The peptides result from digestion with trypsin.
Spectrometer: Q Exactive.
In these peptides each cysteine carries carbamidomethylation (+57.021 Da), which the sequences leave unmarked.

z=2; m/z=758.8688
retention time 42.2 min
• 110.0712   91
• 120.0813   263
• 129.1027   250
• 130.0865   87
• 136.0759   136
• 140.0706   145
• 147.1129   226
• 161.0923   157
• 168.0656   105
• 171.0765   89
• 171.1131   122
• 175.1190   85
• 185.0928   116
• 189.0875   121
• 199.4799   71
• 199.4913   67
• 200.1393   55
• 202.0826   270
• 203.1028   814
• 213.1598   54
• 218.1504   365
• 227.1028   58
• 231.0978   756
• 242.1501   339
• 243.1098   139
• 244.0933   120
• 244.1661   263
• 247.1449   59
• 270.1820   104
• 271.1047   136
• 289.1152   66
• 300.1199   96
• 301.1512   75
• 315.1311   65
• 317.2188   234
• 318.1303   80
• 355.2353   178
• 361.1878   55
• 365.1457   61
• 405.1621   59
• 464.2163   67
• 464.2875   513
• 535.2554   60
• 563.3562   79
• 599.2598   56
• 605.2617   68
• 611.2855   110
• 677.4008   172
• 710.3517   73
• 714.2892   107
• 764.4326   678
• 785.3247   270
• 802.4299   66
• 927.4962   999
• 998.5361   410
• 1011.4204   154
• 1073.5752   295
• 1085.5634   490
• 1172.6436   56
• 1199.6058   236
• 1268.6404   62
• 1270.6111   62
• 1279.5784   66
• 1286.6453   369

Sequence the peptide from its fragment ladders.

Charge 2+ and m/z 758.8688 put the neutral mass of the precursor at 1515.723 Da.

y series, read from the C-terminus, starting from water plus a proton (19.018):
y1 147.1129: +128.0951 = K
y2 218.1504: +71.0375 = A
y3 317.2188: +99.0684 = V
y4 464.2875: +147.0687 = F
y5 563.3562: +99.0687 = V
y6 677.4008: +114.0446 = N
y7 764.4326: +87.0318 = S
y8 927.4962: +163.0636 = Y
y9 998.5361: +71.0399 = A
y10 1085.5634: +87.0273 = S
y11 1199.6058: +114.0424 = N
y12 1286.6453: +87.0395 = S
MH+ minus the last y ion: 230.09 = maybe E + T; order not shown

Stepping through the b ions from the N-terminus, beginning from a proton (1.007):
b2 231.0978: +230.0905 = maybe E + T, or M + V; order not shown
b3 318.1303: +87.0325 = S

Partial sequence: <230.0905>SNSAYSNVFVAK.

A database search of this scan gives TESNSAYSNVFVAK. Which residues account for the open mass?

TE weighs 230.090, for the gap of 230.0905.
Peptide mass: 1515.721 Da (calculated).

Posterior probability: 99%
Fragment matches:
- immonium F, 120.0813
- y1-H2O, 129.1027
- y1-NH3, 130.0865
- immonium Y, 136.0759
- y1, 147.1129
- int VA, 171.1131
- y2-H2O, 200.1393
- int SN, 202.0826
- a2, 203.1028
- y2, 218.1504
- b2, 231.0978
- int VF, 247.1449
- int SNS-H2O, 271.1047
- int SNS, 289.1152
- b3-H2O, 300.1199
- int SNV, 301.1512
- y3, 317.2188
- b3, 318.1303
- int NVF, 361.1878
- int YSN, 365.1457
- int YSNV, 464.2163
- y4, 464.2875
- y5, 563.3562
- y6, 677.4008
- y7, 764.4326
- y8, 927.4962
- y9, 998.5361
- y10, 1085.5634
- y11, 1199.6058
- y12-H2O, 1268.6404
- y12, 1286.6453